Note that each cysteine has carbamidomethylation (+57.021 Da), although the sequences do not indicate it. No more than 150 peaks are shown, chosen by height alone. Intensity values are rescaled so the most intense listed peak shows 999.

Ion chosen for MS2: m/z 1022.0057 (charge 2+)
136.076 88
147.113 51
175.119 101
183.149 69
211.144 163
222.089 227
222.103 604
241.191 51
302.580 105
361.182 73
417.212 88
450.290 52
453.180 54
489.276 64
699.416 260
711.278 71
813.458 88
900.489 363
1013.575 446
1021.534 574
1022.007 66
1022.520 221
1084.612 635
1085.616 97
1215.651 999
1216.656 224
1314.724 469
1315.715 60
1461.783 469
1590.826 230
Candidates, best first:
#1 YGMTEFVMALSNPLKGER (confidence 0.99)
Modified residues: none; Calculated monoisotopic mass: 2041.9965 Da; Mass error: +0.2 ppm; Explained intensity: 71%; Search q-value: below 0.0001; Organism: Cajanus cajan; Neutral mass: 2041.997 Da
Labelled peaks: 136.08 is imm(Y); 175.12 is y1; 183.15 is PL-CO internal; 211.14 is PL internal; 361.18 is y3; 453.18 is b4; 489.28 is y4; 699.42 is y6; 711.28 is b6-H2O; 813.46 is y7; 900.49 is y8; 1013.58 is y9; 1022.01 is precursor++; 1084.61 is y10; 1085.62 is y10 isotope; 1215.65 is y11; 1216.66 is y11 isotope; 1314.72 is y12; 1461.78 is y13; 1590.83 is y14

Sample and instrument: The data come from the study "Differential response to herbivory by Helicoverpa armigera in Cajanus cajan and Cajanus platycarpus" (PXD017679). The analysed material came from Cajanus cajan. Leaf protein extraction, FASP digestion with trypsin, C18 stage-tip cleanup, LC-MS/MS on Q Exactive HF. Sample details: material: leaf. Protein digestion was performed with trypsin. Run on Q Exactive HF.